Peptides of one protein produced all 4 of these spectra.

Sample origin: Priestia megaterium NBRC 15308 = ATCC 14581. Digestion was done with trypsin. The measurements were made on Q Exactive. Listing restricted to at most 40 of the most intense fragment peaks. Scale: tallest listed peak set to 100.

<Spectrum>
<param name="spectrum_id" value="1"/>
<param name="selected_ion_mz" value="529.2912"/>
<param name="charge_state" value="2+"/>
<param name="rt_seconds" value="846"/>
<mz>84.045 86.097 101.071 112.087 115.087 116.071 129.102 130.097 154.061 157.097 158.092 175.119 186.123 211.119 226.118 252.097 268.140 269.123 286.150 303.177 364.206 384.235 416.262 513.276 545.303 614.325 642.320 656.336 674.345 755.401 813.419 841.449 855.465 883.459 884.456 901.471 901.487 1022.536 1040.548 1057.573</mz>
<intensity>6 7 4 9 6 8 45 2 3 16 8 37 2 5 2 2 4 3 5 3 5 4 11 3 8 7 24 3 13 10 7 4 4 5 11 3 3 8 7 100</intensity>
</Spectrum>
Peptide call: GVAREEIQR
Certainty: very strong, 99%
Next best: none found
Fragment annotation:
84.045 immonium E-H2O
86.097 immonium L/I
101.071 immonium Q
112.087 immonium R-NH3
129.102 a(2)+
157.097 b(2)+
158.092 y(1)-NH3+
175.119 y(1)+
286.150 y(2)-NH3+
303.177 y(2)+
384.235 b(4)+
416.262 y(3)+
513.276 b(5)+
545.303 y(4)+
614.325 a(6)+
642.320 b(6)+
656.336 y(5)-H2O+
674.345 y(5)+
755.401 b(7)+
813.419 y(6)-NH3+
855.465 a(8)+
883.459 b(8)+
884.456 y(7)-NH3+
901.487 y(7)+
1057.573 p+

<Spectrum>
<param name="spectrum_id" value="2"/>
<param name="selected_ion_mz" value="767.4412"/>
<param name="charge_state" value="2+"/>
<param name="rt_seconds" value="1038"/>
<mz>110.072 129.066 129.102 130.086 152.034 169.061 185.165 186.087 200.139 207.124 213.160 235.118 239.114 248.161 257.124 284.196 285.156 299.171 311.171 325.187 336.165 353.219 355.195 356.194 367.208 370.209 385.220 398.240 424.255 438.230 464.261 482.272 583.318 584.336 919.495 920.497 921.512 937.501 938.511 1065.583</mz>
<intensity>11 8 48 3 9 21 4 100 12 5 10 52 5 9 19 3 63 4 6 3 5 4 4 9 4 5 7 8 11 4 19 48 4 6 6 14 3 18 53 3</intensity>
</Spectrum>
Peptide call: GQVLAKPGSITPHTK
Certainty: very strong, 99%
Next best: none found
Fragment annotation:
110.072 immonium H
129.102 y(1)-H2O+
130.086 y(1)-NH3+
169.061 b(2)-NH3+
185.165 internal VL-CO
186.087 b(2)+
200.139 internal AK
207.124 internal PH-CO
213.160 internal VL
235.118 internal PH
239.114 internal HT
248.161 y(2)+
284.196 internal VLA
285.156 b(3)+
336.165 internal TPH
355.195 internal PGSI
367.208 y(3)-H2O+
370.209 internal KPGS
385.220 y(3)+
398.240 b(4)+
464.261 y(4)-H2O+
482.272 y(4)+
583.318 y(5)+
919.495 y(9)-H2O+
937.501 y(9)+

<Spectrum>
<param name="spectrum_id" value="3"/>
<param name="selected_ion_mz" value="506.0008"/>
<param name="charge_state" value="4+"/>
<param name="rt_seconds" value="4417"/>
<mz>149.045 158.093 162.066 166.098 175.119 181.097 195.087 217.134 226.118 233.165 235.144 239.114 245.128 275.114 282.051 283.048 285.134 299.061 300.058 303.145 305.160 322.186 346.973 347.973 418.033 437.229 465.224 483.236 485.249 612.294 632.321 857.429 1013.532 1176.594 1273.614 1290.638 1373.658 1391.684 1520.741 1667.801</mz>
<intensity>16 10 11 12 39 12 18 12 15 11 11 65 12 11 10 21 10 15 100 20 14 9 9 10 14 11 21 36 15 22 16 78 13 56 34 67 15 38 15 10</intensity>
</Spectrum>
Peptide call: HTPFFTNYRPQFYFR
Certainty: very strong, 99%
Next best: none found
Fragment annotation:
158.093 y(1)-NH3+
175.119 y(1)+
217.134 internal PF-CO
226.118 internal PQ
239.114 b(2)+
245.128 internal PF
305.160 y(2)-NH3+
322.186 y(2)+
465.224 b(4)-H2O+
483.236 b(4)+
485.249 y(3)+
612.294 b(5)-H2O+
632.321 y(4)+
857.429 y(6)+
1013.532 y(7)+
1176.594 y(8)+
1273.614 y(9)-NH3+
1290.638 y(9)+
1391.684 y(10)+
1520.741 y(11)-H2O+
1667.801 y(12)-H2O+

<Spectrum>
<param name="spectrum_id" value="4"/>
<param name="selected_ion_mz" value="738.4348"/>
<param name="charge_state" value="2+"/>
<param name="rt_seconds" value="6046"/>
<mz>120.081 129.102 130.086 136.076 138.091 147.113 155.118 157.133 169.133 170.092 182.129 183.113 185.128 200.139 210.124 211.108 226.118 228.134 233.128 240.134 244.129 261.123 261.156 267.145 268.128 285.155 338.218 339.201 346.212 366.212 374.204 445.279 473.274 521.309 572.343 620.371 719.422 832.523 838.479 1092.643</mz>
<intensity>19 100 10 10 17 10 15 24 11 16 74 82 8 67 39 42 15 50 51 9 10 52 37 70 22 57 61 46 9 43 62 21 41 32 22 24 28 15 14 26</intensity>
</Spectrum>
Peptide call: QVGVPYLVVFLNK
Certainty: very strong, 99%
Next best: none found
Fragment annotation:
120.081 immonium F
129.102 y(1)-H2O+
130.086 y(1)-NH3+
136.076 immonium Y
147.113 y(1)+
200.139 a(2)+
210.124 b(2)-H2O+
211.108 b(2)-NH3+
228.134 b(2)+
233.128 internal PY-CO
244.129 y(2)-NH3+
261.123 internal PY
261.156 y(2)+
267.145 b(3)-H2O+
268.128 b(3)-NH3+
285.155 b(3)+
346.212 internal VVF
366.212 b(4)-H2O+
374.204 internal PYL
473.274 internal VPYL
521.309 y(4)+
572.343 internal PYLVV
620.371 y(5)+
832.523 y(7)+
838.479 b(8)-H2O+
1092.643 y(9)+

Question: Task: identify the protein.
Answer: Elongation factor Tu (tuf, A0A0B6AH72).

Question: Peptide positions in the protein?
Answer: QVGVPYLVVFLNK (126-138), GVAREEIQR (283-291), GQVLAKPGSITPHTK (292-306), HTPFFTNYRPQFYFR (322-336).

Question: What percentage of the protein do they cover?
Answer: They cover 52 of 396 residues (13%).